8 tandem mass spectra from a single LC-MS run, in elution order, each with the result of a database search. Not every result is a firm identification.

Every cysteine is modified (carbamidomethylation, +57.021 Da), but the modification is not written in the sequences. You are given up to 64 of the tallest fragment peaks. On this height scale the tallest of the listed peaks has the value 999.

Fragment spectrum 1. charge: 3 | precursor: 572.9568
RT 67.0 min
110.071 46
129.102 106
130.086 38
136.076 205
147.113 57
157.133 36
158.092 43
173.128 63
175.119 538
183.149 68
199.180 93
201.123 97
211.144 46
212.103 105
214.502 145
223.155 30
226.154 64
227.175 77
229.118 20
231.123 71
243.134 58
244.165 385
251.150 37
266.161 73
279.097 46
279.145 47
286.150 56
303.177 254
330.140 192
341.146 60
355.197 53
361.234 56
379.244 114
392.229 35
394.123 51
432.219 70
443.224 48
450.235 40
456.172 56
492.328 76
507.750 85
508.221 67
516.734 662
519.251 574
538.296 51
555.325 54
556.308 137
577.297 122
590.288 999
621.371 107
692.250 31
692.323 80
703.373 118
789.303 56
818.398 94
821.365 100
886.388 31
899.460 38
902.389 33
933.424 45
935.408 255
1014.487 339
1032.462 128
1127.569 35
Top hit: no reliable match

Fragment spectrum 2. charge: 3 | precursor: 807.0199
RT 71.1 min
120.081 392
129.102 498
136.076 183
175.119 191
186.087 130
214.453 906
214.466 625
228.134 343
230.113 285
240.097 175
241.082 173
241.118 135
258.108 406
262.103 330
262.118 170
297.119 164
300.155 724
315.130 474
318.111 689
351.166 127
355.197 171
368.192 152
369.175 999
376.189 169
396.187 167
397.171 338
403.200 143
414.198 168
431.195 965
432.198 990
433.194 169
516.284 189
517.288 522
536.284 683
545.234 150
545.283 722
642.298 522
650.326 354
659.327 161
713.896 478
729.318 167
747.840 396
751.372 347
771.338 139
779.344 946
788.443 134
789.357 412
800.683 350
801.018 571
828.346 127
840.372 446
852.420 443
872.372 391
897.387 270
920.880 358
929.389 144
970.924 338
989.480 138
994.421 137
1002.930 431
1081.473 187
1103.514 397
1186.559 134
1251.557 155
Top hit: QEGVFNADSGYM(ox)GGHTTNPTYR isolated at M+1
Estimated confidence: 99%
Calculated monoisotopic mass: 2417.0342 Da
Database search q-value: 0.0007
Marked peaks:
779.344 → y14²⁺
536.284 → y4
801.018 → parent-H2O³⁺+i
315.130 → b3
840.372 → y16-CH4SO²⁺
852.420 → y7
1002.930 → y18²⁺
258.108 → b2
1103.514 → y10
120.081 → F immonium
872.372 → y16²⁺
920.880 → y17-NH3²⁺
650.326 → y5
800.683 → parent-H2O³⁺
751.372 → y6
397.171 → b4-NH3
970.924 → y18-CH4SO²⁺
230.113 → a2
175.119 → y1
136.076 → Y immonium
240.097 → b2-H2O
241.082 → b2-NH3
262.118 → internal FN
376.189 → y6²⁺
414.198 → b4
729.318 → b7-NH3
396.187 → b4-H2O
297.119 → b3-H2O
929.389 → y17²⁺
989.480 → y8
994.421 → y18-NH3²⁺
1186.559 → y11-CH4SO
186.087 → internal NA
828.346 → y15-NH3²⁺

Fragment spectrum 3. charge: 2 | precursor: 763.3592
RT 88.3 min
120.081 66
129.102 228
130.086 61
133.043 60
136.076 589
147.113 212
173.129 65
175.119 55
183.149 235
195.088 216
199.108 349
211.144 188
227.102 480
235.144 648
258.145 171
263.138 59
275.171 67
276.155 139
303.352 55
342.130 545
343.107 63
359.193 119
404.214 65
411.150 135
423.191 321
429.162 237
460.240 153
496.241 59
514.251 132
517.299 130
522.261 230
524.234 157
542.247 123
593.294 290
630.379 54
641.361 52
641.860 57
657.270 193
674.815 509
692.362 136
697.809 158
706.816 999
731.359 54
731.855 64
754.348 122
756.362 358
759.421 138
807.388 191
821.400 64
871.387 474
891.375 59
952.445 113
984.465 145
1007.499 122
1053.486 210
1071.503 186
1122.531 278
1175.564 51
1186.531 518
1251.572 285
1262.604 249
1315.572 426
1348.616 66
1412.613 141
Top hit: IPEDSIDYAVM(ox)EK
Estimated confidence: 99%
Calculated monoisotopic mass: 1524.7018 Da
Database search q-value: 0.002
Marked peaks:
706.816 → y12²⁺
136.076 → Y immonium
342.130 → internal PED
1186.531 → y10
674.815 → y12-CH4SO²⁺
227.102 → internal PE
871.387 → y7
1315.572 → y11
756.362 → y6
199.108 → internal PE-CO
423.191 → y3
593.294 → y5
1251.572 → y11-CH4SO
1122.531 → y10-CH4SO
429.162 → internal PEDS
183.149 → a2
522.261 → y4
129.102 → y1-H2O
147.113 → y1
1053.486 → y9-H2O
657.270 → internal PEDSID
807.388 → y7-CH4SO
211.144 → b2
1071.503 → y9
258.145 → y2-H2O
697.809 → y12-H2O²⁺
524.234 → b5-H2O
984.465 → y8
1412.613 → y12
276.155 → y2
692.362 → y6-CH4SO
514.251 → a5
542.247 → b5
1007.499 → y9-CH4SO
754.348 → parent-H2O²⁺
359.193 → y3-CH4SO
731.855 → parent-CH4SO²⁺+i
130.086 → y1-NH3
731.359 → parent-CH4SO²⁺

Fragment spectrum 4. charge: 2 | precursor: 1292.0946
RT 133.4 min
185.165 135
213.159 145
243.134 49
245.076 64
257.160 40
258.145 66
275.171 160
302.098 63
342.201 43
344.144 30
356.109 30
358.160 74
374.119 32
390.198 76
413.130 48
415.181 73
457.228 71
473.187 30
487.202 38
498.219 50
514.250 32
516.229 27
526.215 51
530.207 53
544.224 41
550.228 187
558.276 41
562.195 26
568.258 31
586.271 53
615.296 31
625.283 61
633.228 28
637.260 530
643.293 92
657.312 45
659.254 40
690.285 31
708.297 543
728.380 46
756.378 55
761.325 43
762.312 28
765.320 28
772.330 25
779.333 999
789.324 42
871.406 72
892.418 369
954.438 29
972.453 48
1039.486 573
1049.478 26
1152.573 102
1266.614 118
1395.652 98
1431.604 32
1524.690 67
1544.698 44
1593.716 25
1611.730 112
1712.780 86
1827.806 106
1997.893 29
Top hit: VLEDEGLETSEEN(deam)IFIAAACDQK isolated at M+1
Estimated confidence: 90%
Calculated monoisotopic mass: 2581.1741 Da
Marked peaks:
550.228 → y4
275.171 → y2
213.159 → b2
185.165 → a2
643.293 → b6
390.198 → y3
457.228 → b4
258.145 → y2-NH3
625.283 → b6-H2O
756.378 → b7
586.271 → b5
728.380 → a7
342.201 → b3
558.276 → a5
257.160 → y2-H2O
568.258 → b5-H2O
615.296 → a6

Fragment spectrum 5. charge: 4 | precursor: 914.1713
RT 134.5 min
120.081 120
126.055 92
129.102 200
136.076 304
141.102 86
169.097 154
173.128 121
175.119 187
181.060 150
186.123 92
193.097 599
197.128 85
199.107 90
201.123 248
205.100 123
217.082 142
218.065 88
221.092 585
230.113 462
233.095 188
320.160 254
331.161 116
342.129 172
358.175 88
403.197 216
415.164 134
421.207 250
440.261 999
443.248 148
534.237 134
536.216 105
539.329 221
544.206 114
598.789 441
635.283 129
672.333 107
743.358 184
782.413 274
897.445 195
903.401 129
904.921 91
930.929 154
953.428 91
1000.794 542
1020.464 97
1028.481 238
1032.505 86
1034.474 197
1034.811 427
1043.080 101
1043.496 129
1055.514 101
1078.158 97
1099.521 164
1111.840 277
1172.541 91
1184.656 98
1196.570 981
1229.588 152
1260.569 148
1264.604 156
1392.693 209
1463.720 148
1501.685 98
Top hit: GYVEMTPEDMAFSEPDPYKAPVPAMDNEVPPAR isolated at M+3
Estimated confidence: 90%
Calculated monoisotopic mass: 3649.6415 Da
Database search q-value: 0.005
Marked peaks:
440.261 → y4
1196.570 → y11
193.097 → a2
221.092 → b2
598.789 → y11²⁺
136.076 → Y immonium
782.413 → y7
320.160 → b3
1028.481 → y9
539.329 → y5
1392.693 → y13
897.445 → y8
233.095 → internal MT
175.119 → y1
342.129 → internal PED
1099.521 → y10
169.097 → internal AP
1463.720 → y14
217.082 → internal SE
415.164 → internal PAMD
205.100 → internal MT-CO
120.081 → F immonium
544.206 → internal PEDMA
672.333 → internal PDPYKA
199.107 → internal TP
141.102 → internal AP-CO
1032.505 → y19²⁺
197.128 → internal PV

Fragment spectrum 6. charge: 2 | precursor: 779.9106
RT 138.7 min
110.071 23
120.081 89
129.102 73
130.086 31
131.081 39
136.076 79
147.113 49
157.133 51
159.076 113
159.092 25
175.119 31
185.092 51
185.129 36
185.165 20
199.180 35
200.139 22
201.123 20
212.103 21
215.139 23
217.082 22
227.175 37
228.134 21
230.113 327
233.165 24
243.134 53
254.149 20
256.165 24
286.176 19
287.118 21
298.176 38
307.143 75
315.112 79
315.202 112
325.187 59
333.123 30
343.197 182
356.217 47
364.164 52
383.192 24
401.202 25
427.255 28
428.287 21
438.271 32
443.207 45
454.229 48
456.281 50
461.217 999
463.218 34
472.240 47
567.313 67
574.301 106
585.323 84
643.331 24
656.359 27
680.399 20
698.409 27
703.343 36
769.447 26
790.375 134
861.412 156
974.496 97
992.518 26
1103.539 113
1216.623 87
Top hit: no peptide assigned

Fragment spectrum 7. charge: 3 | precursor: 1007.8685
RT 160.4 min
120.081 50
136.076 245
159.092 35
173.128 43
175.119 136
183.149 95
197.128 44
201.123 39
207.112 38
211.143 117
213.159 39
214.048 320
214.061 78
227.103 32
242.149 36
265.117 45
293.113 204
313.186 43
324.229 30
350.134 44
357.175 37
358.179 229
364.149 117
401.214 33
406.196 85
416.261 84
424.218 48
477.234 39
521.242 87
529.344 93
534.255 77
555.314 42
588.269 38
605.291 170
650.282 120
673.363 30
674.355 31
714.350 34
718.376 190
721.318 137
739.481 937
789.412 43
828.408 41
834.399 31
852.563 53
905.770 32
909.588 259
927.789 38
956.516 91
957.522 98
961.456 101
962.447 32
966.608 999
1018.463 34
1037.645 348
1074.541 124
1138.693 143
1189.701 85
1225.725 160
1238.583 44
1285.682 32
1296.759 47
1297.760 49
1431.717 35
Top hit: YELQAIAGDLPLM(ox)YEASTAGGIPIIGALR isolated at M+2
Estimated confidence: 95%
Calculated monoisotopic mass: 3018.5736 Da
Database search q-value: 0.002
Marked peaks:
966.608 → y10
739.481 → y7
1037.645 → y11
909.588 → y9
136.076 → Y immonium
358.179 → internal PLM(ox)
293.113 → b2
718.376 → b6
605.291 → b5
1225.725 → y13
1138.693 → y12
721.318 → internal PLM(ox)YEA
175.119 → y1
1074.541 → b10
650.282 → internal PLM(ox)YE
211.143 → internal LP
364.149 → internal YEA
961.456 → b9
183.149 → internal LP-CO
529.344 → y5
521.242 → internal PLM(ox)Y
406.196 → b3
416.261 → y4
534.255 → b4
852.563 → y8
1297.760 → y14+i
1296.759 → y14
265.117 → a2
789.412 → b7
313.186 → internal LQA
588.269 → b5-NH3
357.175 → internal IAGD
242.149 → internal LQ
1431.717 → b13
324.229 → internal LPL

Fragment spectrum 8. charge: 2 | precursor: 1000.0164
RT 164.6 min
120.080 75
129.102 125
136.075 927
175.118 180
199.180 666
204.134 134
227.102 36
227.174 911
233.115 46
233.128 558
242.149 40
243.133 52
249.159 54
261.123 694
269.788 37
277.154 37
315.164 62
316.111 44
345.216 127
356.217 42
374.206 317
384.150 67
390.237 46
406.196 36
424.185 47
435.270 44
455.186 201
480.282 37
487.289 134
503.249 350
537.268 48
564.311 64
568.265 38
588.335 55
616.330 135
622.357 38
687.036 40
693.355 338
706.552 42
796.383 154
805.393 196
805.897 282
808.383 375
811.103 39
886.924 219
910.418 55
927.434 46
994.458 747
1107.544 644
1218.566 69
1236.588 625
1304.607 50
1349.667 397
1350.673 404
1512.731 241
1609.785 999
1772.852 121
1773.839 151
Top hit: no reliable match

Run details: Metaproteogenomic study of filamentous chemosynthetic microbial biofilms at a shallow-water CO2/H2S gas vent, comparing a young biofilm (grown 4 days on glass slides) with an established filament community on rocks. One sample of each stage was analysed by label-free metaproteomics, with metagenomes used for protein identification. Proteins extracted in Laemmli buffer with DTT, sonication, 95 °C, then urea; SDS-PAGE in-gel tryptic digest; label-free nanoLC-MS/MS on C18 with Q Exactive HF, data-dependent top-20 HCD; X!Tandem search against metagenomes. Sample conditions: organism: microbial mat metagenome (Epsilon- and Gammaproteobacteria); material: filamentous microbial biofilm; setting: shallow-water marine gas vent, about 3 m depth; extract: total protein, Laemmli buffer and urea, in-gel trypsin digest; method: label-free nanoLC-MS/MS, C18, Q Exactive HF, data-dependent acquisition. Cleaved with trypsin.